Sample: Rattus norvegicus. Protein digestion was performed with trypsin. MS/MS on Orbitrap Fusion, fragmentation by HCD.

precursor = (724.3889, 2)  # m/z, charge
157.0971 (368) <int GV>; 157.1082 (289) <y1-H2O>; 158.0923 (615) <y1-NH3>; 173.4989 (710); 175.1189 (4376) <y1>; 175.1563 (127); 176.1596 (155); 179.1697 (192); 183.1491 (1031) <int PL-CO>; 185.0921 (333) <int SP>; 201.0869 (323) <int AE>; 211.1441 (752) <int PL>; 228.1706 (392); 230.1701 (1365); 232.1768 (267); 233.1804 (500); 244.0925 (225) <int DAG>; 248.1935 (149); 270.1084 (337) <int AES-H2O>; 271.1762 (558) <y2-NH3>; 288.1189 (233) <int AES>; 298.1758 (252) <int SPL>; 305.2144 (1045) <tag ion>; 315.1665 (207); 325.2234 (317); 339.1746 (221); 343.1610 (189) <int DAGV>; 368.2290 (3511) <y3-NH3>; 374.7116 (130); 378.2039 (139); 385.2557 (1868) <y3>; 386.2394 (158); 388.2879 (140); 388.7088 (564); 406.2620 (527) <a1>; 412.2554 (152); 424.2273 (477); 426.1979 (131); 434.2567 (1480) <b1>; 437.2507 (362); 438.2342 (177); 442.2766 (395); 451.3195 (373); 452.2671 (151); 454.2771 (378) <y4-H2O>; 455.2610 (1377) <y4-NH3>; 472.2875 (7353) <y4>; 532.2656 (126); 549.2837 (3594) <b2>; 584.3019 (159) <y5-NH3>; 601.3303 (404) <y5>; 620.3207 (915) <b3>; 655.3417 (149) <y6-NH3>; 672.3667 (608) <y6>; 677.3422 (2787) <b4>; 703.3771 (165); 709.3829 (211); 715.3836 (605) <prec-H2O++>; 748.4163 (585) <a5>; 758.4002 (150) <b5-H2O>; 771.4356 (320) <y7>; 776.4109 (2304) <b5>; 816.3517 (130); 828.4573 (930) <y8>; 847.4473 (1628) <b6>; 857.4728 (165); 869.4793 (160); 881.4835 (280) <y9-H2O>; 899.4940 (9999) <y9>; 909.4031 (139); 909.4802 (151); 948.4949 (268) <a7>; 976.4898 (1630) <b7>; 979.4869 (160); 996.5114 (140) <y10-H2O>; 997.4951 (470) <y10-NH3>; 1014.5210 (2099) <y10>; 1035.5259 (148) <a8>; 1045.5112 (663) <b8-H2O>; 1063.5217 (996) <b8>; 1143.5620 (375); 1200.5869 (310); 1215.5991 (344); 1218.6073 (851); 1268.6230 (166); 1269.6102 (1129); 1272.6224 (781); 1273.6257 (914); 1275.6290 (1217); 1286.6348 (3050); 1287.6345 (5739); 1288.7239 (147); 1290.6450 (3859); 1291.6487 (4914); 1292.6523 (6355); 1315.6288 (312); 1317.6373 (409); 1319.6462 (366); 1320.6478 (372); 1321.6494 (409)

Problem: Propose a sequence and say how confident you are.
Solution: (tmtpro)-EDAGVAESPLR
How sure: 99%

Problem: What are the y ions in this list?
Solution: y1, y3, y4, y5, y6, y7, y8, y9 and y10.

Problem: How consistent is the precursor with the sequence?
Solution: The m/z should be 724.3892 in theory, so the error is -0.5 ppm.